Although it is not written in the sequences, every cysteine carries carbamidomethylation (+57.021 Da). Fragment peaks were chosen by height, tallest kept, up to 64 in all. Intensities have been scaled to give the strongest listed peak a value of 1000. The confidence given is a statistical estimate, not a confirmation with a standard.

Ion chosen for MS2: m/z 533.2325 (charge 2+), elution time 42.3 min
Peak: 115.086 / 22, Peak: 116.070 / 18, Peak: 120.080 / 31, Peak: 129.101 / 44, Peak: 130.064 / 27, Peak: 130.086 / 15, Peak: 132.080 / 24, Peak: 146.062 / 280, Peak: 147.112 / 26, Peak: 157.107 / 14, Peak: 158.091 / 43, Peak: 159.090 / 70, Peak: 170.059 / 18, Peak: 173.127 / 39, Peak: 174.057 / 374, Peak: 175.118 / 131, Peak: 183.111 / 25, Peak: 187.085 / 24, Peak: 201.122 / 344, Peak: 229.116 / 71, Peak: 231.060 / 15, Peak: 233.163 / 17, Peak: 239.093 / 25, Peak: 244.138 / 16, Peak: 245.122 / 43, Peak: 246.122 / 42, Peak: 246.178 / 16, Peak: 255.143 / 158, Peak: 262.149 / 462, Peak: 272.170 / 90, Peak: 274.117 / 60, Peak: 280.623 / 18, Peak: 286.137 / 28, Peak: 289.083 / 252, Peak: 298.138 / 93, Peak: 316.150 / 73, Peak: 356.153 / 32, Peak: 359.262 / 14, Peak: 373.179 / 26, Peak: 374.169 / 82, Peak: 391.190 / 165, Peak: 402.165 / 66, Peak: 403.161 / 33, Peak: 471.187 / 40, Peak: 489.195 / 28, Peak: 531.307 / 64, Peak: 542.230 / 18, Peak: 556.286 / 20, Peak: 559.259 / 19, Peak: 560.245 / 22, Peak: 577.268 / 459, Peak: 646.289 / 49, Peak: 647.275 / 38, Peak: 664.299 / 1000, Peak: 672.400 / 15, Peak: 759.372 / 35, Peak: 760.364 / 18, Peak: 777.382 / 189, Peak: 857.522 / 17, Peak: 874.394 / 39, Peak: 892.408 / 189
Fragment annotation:
  175.118 y1 +R
  262.149 y2 +S
  391.190 y3 +E
  577.268 y4 +W
  664.299 y5 +S
  777.382 y6 +L
  892.408 y7 +D
  174.057 b1 +(ac)-M
  289.083 b2 +D
  402.165 b3 +L
  489.195 b4 +S
  157.107 y1-H2O
  158.091 y1-NH3
  244.138 y2-H2O
  245.122 y2-NH3
  373.179 y3-H2O
  559.259 y4-H2O
  560.245 y4-NH3
  280.623 y4-NH3++
  646.289 y5-H2O
  647.275 y5-NH3
  759.372 y6-H2O
  874.394 y7-H2O
  471.187 b4-H2O
  146.062 a1
  374.169 a3
  173.127 int LS-CO
  183.111 int LS-H2O
  201.122 int LS
  229.116 int DL
  246.122 int SW-CO
  274.117 int SW
  298.138 int DLS-H2O
  316.150 int DLS
  403.161 int SWE
  159.090 imm W
Leading candidate: (ac)-MDLSWESR
Match confidence: 99%
Mass error: -8.7 ppm | Intensity explained: 86% | Protein match: Ligand-dependent corepressor (LCOR, Q96JN0) | Position in protein: 261-268 | Protein's organism: Homo sapiens | Stretches of unproven order: none

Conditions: Species: Homo sapiens. The method of fragmentation was HCD.